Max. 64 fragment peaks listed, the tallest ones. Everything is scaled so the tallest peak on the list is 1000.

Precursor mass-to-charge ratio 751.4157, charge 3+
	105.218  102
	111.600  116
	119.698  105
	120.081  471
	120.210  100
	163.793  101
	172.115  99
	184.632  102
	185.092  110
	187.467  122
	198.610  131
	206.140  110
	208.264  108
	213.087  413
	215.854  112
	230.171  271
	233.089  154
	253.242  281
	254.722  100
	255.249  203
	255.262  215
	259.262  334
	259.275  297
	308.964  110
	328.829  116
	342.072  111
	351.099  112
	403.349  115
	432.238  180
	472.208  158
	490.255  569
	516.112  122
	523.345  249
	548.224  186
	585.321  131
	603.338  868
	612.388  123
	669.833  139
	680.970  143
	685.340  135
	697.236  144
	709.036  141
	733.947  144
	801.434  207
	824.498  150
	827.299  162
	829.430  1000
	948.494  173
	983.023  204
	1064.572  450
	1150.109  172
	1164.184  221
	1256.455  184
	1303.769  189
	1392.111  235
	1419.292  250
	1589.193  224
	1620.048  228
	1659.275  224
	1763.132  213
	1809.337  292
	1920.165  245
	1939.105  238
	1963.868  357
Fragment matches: {"523.345": "y2", "1064.572": "y7", "490.255": "b2", "603.338": "b3", "829.430": "b5", "585.321": "b3-H2O", "801.434": "a5", "120.081": "immonium F", "230.171": "whole tag"}
Plausible peptides: {"(tmt)-EMIPEFIVPDLTDFK(tmt)": 0.85}
Mods: a TMT 6/10/11-plex tag on the N-terminus and a TMT 6/10/11-plex tag on K15 | Chemical formula: C100[13C]8H168N18[15N]2O29S | Monoisotopic mass: 2251.2216 Da | Precursor error: +1.6 ppm | Backbone bonds with an ion: 5 of 14 | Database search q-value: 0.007 | Organism: Mytilus galloprovincialis | Measured neutral mass: 2251.225 Da | Order taken from the database: E1-M2, P4-E5, F6-V8, P9-D13, F14-K15

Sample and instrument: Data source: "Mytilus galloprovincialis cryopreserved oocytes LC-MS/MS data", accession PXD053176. The specimen is from Mytilus galloprovincialis. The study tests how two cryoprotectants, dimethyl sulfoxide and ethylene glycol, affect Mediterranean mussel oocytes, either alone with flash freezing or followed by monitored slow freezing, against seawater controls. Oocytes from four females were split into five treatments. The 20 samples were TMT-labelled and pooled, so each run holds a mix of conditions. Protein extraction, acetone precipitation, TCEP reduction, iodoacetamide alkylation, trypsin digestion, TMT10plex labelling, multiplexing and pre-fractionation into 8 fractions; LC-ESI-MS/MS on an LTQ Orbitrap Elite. Conditions of this sample: material: oocytes; multiplexed conditions: seawater control, DMSO 1.5 M, ethylene glycol 1.5 M, each cryoprotectant with flash freezing or monitored slow freezing; fraction: 5. Proteins were cut into peptides with trypsin. Measured on LTQ Orbitrap Elite.